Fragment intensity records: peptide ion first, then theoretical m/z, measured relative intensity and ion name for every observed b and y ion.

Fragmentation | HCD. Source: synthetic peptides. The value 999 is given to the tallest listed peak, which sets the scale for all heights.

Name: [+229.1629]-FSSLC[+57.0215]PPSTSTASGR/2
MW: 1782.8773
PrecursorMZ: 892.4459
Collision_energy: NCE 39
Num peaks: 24
175.12 350 y(1)
232.14 110 y(2)
319.17 130 y(3)
377.24 819 b(1)
390.21 190 y(4)
432.21 20 y(9)²⁺
464.27 559 b(2)
480.74 50 y(10)²⁺
491.26 120 y(5)
551.30 999 b(3)
578.29 150 y(6)
664.39 739 b(4)
679.34 100 y(7)
766.37 110 y(8)
824.42 949 b(5)
863.42 250 y(9)
921.47 20 b(6)
960.47 939 y(10)
1105.55 20 b(8)
1120.51 280 y(11)
1233.59 100 y(12)
1320.62 110 y(13)
1407.65 160 y(14)
1609.77 20 b(14)

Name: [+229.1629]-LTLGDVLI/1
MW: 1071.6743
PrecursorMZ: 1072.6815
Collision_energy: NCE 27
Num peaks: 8
343.25 180 b(1)
444.30 210 b(2)
557.39 270 b(3)
614.41 110 b(4)
729.43 999 b(5)
730.43 40 y(7)
828.50 789 b(6)
941.59 739 b(7)

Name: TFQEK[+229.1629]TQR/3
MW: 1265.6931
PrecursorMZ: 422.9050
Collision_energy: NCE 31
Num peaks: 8
175.12 100 y(1)
249.12 60 b(2)
303.18 20 y(2)
381.25 120 y(4)²⁺
404.23 50 y(3)
445.77 350 y(5)²⁺
509.80 999 y(6)²⁺
583.33 190 y(7)²⁺

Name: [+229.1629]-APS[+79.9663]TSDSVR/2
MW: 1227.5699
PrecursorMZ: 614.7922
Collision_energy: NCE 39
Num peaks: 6
175.12 929 y(1)
274.19 60 y(2)
301.21 999 b(1)
361.22 989 y(3)
476.25 60 y(4)
664.33 80 y(6)

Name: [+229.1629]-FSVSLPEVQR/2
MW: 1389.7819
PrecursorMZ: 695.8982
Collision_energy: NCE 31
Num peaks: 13
175.12 500 y(1)
377.24 500 b(1)
402.25 500 y(3)
464.27 250 b(2)
563.34 250 b(3)
628.34 500 y(5)
650.37 500 b(4)
763.46 999 b(5)
828.46 500 y(7)
989.55 749 b(7)
1014.56 749 y(9)
1088.62 250 b(8)
1216.68 250 b(9)